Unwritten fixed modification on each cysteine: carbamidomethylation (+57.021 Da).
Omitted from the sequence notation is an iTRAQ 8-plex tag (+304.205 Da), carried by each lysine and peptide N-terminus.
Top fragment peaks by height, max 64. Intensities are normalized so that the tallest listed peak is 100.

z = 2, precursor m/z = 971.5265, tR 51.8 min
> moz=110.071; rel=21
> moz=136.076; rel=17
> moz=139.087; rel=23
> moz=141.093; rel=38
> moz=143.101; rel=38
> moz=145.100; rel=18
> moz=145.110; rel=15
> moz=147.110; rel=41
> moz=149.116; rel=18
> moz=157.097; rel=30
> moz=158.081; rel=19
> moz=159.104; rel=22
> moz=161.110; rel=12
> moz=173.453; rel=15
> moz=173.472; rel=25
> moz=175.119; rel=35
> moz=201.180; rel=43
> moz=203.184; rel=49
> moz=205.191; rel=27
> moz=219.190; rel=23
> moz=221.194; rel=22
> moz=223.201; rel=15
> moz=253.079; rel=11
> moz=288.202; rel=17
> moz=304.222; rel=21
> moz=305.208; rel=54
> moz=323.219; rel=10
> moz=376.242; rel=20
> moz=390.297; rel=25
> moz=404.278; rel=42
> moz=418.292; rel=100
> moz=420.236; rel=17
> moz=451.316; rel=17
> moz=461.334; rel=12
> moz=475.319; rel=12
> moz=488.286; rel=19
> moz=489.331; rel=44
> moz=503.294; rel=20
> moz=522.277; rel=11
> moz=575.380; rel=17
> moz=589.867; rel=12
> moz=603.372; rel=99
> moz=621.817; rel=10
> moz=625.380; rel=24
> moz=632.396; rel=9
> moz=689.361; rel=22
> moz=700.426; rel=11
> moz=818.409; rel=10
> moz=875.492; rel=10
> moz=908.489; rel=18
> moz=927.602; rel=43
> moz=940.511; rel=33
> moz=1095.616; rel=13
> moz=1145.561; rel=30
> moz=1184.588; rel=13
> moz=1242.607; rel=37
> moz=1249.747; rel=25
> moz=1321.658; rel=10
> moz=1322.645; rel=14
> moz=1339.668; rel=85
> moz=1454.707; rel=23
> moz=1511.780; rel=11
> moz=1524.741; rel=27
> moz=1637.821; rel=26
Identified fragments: 175.119 [y1] | 390.297 [a1] | 418.292 [b1] | 461.334 [a2] | 489.331 [b2] | 503.294 [y5] | 522.277 [internal PPPMV] | 575.380 [a3] | 603.372 [b3] | 621.817 [y12(2+)] | 689.361 [y7] | 700.426 [b4] | 818.409 [y8] | 1145.561 [y11] | 1242.607 [y12] | 1321.658 [y13-18] | 1322.645 [y13-17] | 1339.668 [y13] | 1524.741 [y15]
Hits:
1. LANPPPMVEGEGLASR: 90%
Mods: only the fixed ones
Monoisotopic mass: 1941.0297 Da
Explained intensity: 37%
Cleavages seen: 9 of 15
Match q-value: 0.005
Order not shown by the fragments: P6-V8, G10-E11, G12-S15

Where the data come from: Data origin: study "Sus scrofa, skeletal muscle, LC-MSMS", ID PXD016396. The sample was sourced from Sus scrofa domesticus. Weaned piglets were fed a control diet (1.31% lysine), a lysine-deficient diet (0.83%), or a lysine-deficient diet followed by rescue with the control level, to test whether satellite cells and the mTORC1 pathway mediate lysine-driven muscle growth. Longissimus dorsi muscle from day 28 was analysed by 8-plex iTRAQ proteomics, with the three diet groups multiplexed in each run. Conditions of this sample: run type: fraction series; strain: Duroc x Landrace x Large White crossbred; material: longissimus dorsi skeletal muscle; multiplexed diets: control (1.31% lysine), lysine deficiency (0.83% lysine), lysine rescue, pooled reference; fraction: 14. Proteolysis was carried out with trypsin. Acquisition: HCD on Orbitrap Fusion.